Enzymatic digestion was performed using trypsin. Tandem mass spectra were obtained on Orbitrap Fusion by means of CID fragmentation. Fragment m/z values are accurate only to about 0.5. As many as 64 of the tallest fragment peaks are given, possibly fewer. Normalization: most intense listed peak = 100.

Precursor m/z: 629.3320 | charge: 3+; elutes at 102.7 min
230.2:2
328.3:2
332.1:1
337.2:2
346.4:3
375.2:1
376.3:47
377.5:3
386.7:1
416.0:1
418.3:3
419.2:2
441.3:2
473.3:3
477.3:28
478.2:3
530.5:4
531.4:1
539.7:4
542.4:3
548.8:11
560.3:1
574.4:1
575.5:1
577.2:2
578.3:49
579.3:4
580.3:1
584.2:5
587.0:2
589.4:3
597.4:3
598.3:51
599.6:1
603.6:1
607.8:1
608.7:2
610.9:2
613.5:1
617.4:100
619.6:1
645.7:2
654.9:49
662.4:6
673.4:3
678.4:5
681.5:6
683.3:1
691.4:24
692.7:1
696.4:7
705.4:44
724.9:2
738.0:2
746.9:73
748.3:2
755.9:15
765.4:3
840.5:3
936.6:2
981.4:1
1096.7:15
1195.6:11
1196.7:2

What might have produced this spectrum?
#1 [+229.1629]-ADDFSTDDVITTK[+229.1629] | 0.99

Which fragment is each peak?
346.4 (y4^2), 376.3 (y1), 377.5 (y1 M+1), 477.3 (y2), 478.2 (y2 M+1), 548.8 (b8^2), 578.3 (y3), 579.3 (y3 M+1), 589.4 (b9-H2O^2), 598.3 (b9^2), 654.9 (b10^2), 673.4 (y4-H2O), 691.4 (y4), 696.4 (b11-H2O^2), 705.4 (b11^2), 746.9 (b12-H2O^2), 755.9 (b12^2), 765.4 (b5), 1096.7 (b8), 1195.6 (b9), 1196.7 (b9 M+1)

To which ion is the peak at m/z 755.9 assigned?
For m/z 755.9, the assignment is b12^2: the first 12 residues (ADDFSTDDVITT), charge 2+.